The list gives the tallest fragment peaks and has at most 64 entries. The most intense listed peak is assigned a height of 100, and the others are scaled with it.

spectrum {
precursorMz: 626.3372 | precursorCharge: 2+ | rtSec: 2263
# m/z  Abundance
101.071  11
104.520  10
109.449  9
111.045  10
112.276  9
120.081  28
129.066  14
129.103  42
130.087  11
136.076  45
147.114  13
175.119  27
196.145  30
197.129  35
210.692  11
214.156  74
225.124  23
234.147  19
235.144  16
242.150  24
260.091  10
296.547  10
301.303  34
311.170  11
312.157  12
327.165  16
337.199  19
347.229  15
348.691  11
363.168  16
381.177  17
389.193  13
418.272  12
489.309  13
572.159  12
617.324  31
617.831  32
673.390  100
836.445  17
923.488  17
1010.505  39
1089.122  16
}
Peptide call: QLSSYPSAALSK (99%)
Theoretical neutral mass: 1250.6507 Da | Precursor error: +7.3 ppm | Explained intensity: 64% | Backbone bonds with an ion: 9 of 11 | Source protein: Chondroadherin (CHAD, O15335) | Protein positions: 206-217 | Taxon: Homo sapiens | Specificity: one end was not made by the enzyme | Residues whose order the peaks leave open: Q1-L2, P6-S7
Annotated peaks:
101.071 a1
129.103 y1-H2O
130.087 y1-NH3
136.076 Imm-Y
147.114 y1
214.156 a2
225.124 b2-NH3
234.147 y2
242.150 b2
311.170 b3-H2O
312.157 b3-NH3
327.165 internal PSAA
337.199 y7++
347.229 y3
418.272 y4
489.309 y5
617.324 p-H2O++
617.831 p-NH3++
673.390 y7
836.445 y8
923.488 y9
1010.505 y10

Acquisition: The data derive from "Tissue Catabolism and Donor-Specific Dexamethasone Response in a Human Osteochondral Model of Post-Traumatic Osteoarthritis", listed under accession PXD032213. Sampled organism(s): Homo sapiens. Enzyme: trypsin. Fragmentation: HCD; instrument: Q Exactive HF-X.